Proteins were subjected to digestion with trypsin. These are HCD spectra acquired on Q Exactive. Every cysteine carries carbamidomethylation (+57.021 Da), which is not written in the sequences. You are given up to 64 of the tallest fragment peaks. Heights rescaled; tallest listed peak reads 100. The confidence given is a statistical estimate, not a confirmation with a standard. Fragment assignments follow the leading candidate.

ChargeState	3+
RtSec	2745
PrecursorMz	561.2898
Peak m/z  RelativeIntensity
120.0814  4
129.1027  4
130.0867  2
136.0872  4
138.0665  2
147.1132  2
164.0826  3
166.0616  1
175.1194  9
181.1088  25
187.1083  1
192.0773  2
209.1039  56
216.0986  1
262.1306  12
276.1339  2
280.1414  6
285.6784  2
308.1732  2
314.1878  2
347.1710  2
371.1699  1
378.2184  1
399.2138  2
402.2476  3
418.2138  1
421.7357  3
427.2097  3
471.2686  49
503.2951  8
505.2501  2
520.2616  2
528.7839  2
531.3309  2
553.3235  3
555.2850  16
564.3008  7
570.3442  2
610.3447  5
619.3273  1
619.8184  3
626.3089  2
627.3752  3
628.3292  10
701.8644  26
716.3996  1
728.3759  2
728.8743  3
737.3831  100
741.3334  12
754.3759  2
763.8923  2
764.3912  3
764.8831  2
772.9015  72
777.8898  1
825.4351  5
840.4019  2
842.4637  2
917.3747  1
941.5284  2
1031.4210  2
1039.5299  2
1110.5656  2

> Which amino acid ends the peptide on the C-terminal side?
Arginine (R).

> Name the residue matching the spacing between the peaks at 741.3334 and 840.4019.
Gap 99.0685: valine (V), residue mass 99.0684.

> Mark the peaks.
* 737.38 = y14^2
* 772.90 = y15^2
* 209.10 = b2
* 471.27 = y9^2
* 701.86 = y13^2
* 181.11 = a2
* 555.29 = p-H2O^3
* 262.13 = b3-H2O
* 741.33 = b7
* 628.33 = y12^2
* 175.12 = y1
* 564.30 = y11^2
* 280.14 = b3
* 610.34 = y6-NH3
* 825.44 = y8-NH3
* 120.08 = imm. F
* 427.21 = b4
* 728.87 = y14-NH3^2
* 619.82 = y12-NH3^2
* 421.74 = y8^2
* 764.39 = y15-NH3^2
* 627.38 = y6
* 553.32 = y5-NH3
* 314.19 = y6^2
* 276.13 = int(FQ)
* 528.78 = y10^2
* 763.89 = y15-H2O^2
* 728.38 = y14-H2O^2
* 347.17 = int(AFQ)
* 1039.53 = y10-NH3
* 285.68 = y5^2
* 570.34 = y5
* 842.46 = y8
* 399.21 = a4
* 840.40 = b8
* 1110.57 = y11-NH3
* 626.31 = b6
* 941.53 = y9
* 754.38 = b15^2
* 371.17 = b7^2
* 619.33 = y12-H2O^2
* 187.11 = int(VS)
* 216.10 = int(SQ)
* 378.22 = y7^2

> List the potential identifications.
HAAFQADVSQGPAARR
Chance of being right: 99%